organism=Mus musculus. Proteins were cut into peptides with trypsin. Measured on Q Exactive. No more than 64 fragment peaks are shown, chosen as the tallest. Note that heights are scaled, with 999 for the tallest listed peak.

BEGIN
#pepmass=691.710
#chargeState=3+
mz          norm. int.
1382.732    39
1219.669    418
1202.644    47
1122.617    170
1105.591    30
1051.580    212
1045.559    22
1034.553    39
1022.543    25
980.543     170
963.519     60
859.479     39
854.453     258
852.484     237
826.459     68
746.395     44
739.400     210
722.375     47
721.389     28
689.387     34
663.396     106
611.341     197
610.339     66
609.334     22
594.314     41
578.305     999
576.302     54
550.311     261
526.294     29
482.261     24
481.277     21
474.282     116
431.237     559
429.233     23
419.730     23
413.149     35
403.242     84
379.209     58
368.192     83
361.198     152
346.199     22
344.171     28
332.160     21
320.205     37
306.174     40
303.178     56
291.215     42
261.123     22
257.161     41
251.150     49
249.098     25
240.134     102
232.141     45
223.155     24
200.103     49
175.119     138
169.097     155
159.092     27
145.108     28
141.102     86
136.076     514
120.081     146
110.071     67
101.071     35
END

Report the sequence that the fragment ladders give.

Precursor at m/z 691.710 and 3+, hence neutral mass 2072.108 Da.

Take water plus a proton (19.018) as the start and read the y series from the C-terminus:
y1 175.119: +156.101 = R
y2 361.198: +186.079 = W
y3 474.282: +113.084 = L/I
y4 611.341: +137.059 = H
y5 739.400: +128.059 = Q
y6 852.484: +113.084 = L/I
y7 980.543: +128.059 = Q
y8 1051.580: +71.037 = A
y9 1122.617: +71.037 = A
y10 1219.669: +97.052 = P
y11 1382.732: +163.063 = Y
Subtracting the last y ion from MH+: 690.38 = a gap (residues unknown)

b ladder, read from the N-terminal end, beginning with a proton (1.007):
b1 232.141: +231.134 = S with the terminal +144.10
b2 303.178: +71.037 = A
b3 431.237: +128.059 = Q
b4 578.305: +147.068 = F
b6 854.453: +276.148 = possibly L/I + Y (order not shown)
b8 1022.543: +168.090 = possibly A + P (order not shown)

b 578.305 plus y 1382.732 differs from the neutral mass plus two protons by 113.09 = L/I

Peptide match (itraq4)-SAQFLYPAAQLQHLWR; calc. mass 2072.108 Da. The ladders do not distinguish L from I.

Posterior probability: 99%
Peak labels:
immonium Q 101.071
immonium H 110.071
immonium F 120.081
immonium Y 136.076
internal PA-CO 141.102
whole tag 145.108
immonium W 159.092
internal PA 169.097
y1 175.119
internal AQ 200.103
internal HL-CO 223.155
b1 232.141
internal PAA 240.134
internal HL 251.150
internal YP 261.123
b2 303.178
y4^2 306.174
internal YPA 332.160
y2-NH3 344.171
y2 361.198
internal PAAQ 368.192
internal LQH 379.209
a3 403.242
b3 431.237
y3 474.282
internal PAAQL 481.277
y7-NH3^2 482.261
y8^2 526.294
a4 550.311
b4 578.305
y4-NH3 594.314
internal PAAQLQ 609.334
y10^2 610.339
y4 611.341
y5-NH3 722.375
y5 739.400
a6 826.459
y6 852.484
b6 854.453
y7-NH3 963.519
y7 980.543
b8 1022.543
y8-NH3 1034.553
y8 1051.580
y9-NH3 1105.591
y9 1122.617
y10-NH3 1202.644
y10 1219.669
y11 1382.732